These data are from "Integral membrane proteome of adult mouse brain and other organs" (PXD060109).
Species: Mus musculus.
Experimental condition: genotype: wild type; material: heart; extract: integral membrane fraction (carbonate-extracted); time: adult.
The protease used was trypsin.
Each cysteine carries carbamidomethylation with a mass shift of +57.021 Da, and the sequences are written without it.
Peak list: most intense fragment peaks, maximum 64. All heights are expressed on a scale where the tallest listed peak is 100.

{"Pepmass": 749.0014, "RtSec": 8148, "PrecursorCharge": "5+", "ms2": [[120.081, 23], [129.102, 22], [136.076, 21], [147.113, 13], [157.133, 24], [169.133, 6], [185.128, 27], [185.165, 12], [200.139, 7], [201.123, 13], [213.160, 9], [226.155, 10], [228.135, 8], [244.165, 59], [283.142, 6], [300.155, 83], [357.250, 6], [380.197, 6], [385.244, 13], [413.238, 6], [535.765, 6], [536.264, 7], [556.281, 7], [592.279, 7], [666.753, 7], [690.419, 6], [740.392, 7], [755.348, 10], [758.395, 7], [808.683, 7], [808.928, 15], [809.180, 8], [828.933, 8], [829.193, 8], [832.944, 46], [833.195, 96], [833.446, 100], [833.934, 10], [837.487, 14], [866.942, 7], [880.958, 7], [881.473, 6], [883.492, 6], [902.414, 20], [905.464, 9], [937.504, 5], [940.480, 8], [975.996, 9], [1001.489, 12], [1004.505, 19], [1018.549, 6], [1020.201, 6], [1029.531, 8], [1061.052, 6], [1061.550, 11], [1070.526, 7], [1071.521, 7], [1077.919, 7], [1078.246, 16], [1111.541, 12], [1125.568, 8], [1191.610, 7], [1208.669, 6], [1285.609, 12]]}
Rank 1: IADLPPANPDHIGGYRLATATFAGIENKFGLYLPK - 0.90
Formula: C174H266N44O48
Theoretical neutral mass: 3739.9726 Da
Precursor error: -0.5 ppm
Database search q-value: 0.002
Protein's organism: Mus musculus
Residues whose order the peaks leave open: I1-A2, P5-D10, H11-I25, E26-K28, G30-Y32
Ion assignments:
| m/z | ion |
|---|---|
| 147.113 | y1+ +K |
| 244.165 | y2+ +P |
| 357.250 | y3+ +L |
| 690.419 | y6+ +GLY |
| 837.487 | y7+ +F |
| 1208.669 | y10+ +ENK |
| 185.128 | b2+ +IA |
| 300.155 | b3+ +D |
| 413.238 | b4+ +L |
| 1004.505 | b10+ |
| 129.102 | y1-H2O+ |
| 226.155 | y2-H2O+ |
| 157.133 | a2+ |
| 385.244 | a4+ |
| 228.135 | int. IGG |
| 283.142 | int. PAN |
| 120.081 | immonium F |
| 136.076 | immonium Y |